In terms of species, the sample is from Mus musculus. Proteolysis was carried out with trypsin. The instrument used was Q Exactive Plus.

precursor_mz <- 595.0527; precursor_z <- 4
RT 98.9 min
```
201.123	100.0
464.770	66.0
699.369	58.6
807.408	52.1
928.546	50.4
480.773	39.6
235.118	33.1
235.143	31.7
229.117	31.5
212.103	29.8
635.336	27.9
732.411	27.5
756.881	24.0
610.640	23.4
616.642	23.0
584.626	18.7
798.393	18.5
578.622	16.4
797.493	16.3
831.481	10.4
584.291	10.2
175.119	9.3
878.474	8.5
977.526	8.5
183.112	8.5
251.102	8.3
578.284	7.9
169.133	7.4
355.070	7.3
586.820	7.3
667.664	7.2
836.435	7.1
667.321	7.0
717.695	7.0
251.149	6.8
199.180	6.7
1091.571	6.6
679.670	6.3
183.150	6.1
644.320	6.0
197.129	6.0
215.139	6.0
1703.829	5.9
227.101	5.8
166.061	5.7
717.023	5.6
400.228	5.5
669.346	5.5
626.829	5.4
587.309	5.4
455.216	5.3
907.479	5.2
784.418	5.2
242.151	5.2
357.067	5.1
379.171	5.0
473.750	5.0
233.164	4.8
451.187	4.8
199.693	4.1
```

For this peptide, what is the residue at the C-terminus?
R, arginine.

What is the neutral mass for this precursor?
The value is 2376.182 Da, the product of (m/z − 1.00728) and 4.

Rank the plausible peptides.
DLLSTPHTN(deam)GAPPDSGFLRPQR (0.99)

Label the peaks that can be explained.
a2 (201.12), y13++ (699.37), y15++ (807.41), y8++ (480.77), internal PH (235.12), b2 (229.12), y11++ (635.34), y14++ (756.88), y17+++ (616.64), y16+++ isotope (584.63), y15-H2O++ (798.39), y16+++ (584.29), y1 (175.12), y10++ (586.82), y20+++ (717.02), y3 (400.23), y11-NH3++ (626.83)

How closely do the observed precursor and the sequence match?
Theoretical m/z 595.0528; mass error -0.2 ppm.

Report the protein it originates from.
Myotubularin-related protein 5 (Sbf1, Q6ZPE2), residues 1302 to 1323.

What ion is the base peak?
m/z 201.123 is a2: the first 2 residues (DL), charge 1+, minus CO.

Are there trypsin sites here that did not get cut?
None present.